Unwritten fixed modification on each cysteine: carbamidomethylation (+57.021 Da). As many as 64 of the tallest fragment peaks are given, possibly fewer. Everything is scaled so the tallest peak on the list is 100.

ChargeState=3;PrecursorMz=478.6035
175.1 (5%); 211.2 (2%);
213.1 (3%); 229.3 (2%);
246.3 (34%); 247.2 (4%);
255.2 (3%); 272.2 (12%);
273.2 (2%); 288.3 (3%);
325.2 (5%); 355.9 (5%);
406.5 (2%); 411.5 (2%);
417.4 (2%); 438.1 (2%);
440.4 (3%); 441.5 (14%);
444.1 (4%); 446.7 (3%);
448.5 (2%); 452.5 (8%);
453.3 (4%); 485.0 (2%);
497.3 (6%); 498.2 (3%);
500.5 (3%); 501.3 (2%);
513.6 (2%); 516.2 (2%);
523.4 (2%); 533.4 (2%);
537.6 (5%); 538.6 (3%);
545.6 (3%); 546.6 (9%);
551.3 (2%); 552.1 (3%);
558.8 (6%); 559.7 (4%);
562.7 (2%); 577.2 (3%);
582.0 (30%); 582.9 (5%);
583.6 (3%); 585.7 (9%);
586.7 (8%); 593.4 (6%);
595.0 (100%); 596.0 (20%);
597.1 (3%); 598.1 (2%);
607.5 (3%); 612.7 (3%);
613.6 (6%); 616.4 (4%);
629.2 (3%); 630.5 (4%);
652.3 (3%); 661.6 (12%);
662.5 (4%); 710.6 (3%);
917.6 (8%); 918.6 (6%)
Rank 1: RDPAGPLPLRDAR 0.99
Modified residues: none
Elemental formula: C61H104N22O18
Theoretical neutral mass: 1432.7899 Da
Error: -0.9 ppm
Matched intensity: 46%
Neutral mass: 1432.789 Da
Identified fragments: 175.1 y1 | 246.3 y2 | 255.2 b2-NH3 | 272.2 b2 | 440.4 b4 | 497.3 b5 | 533.4 y10^2 | 582.0 y11^2 | 595.0 b11^2 | 917.6 b9

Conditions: Sample from Sus scrofa domesticus. SDS protein extraction, SDS-PAGE (4-20%) cut into 20 bands, in-gel digestion, C18 zip-tip cleanup; nanoLC (PepMap C18 50 cm, 90 min gradient) on LTQ Orbitrap Velos, positive DDA top-20 CID. Sample details: strain: Pietrain; material: ejaculated spermatozoa; health: mature fertile; fraction: gel band 3; extract: SDS extraction, SDS-PAGE in-gel tryptic digest. Cleaved with trypsin. Peptides were fragmented with CID and the spectra were recorded on LTQ Orbitrap Velos. Fragments were measured at unit resolution, so match them within 0.5 m/z.